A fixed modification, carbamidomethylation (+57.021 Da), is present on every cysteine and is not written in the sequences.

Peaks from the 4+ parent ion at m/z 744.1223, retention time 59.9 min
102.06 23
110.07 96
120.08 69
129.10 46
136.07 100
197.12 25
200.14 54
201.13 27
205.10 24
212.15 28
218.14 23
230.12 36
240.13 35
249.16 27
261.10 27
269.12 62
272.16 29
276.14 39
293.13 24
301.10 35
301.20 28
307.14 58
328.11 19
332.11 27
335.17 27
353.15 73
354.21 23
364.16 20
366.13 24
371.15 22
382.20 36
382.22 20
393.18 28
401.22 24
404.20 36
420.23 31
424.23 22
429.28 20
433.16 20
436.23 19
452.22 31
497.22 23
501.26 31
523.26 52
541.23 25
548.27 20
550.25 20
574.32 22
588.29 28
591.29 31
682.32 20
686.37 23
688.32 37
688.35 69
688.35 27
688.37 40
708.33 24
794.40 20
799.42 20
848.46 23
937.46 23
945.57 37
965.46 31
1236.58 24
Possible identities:
* SQHVAYLLAFEEHPASTGALYPGNLCK (confidence 90%)
Modifications: only the fixed ones; Molecular formula: C134H201N35O40S; Calculated monoisotopic mass: 2972.4491 Da; Error: +3.7 ppm; Explained intensity: 40%; Cleavages seen: 8 of 26; From protein: Disintegrin and metalloproteinase domain-containing protein 5 (Adam5, Q3TTE0); Protein's organism: Mus musculus
Labelled peaks: 102.06 (imm(E)), 110.07 (imm(H)), 120.08 (imm(F)), 129.10 (y1-18), 136.07 (imm(Y)), 269.12 (internal PGN), 307.14 (y2), 353.15 (b3), 364.16 (internal EHP), 420.23 (y3), 424.23 (a4), 436.23 (internal QHVA), 452.22 (b4), 523.26 (b5), 588.29 (y11-18^2+), 591.29 (y5), 688.35 (y6), 799.42 (b7)

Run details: The sample analysed here came from Mus musculus. Conditions of this sample: material: testis; genotype: PRSS37-EGFP knock-in heterozygous; extract: anti-GFP immunoprecipitation. The enzyme used for digestion was trypsin. The experiment used TripleTOF 5600 as its mass spectrometer.